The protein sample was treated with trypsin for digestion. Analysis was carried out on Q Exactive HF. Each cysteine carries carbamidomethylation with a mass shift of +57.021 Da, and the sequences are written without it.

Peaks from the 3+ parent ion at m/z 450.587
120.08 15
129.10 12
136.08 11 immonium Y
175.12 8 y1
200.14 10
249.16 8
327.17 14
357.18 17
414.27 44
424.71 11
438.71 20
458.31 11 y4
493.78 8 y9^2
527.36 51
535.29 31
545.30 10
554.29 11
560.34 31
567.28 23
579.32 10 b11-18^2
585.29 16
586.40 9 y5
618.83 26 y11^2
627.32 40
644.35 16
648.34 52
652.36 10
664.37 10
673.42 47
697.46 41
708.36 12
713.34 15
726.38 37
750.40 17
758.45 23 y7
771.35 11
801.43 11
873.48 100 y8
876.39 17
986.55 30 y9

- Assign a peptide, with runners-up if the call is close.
  ISYIDGDKGILR (0.99)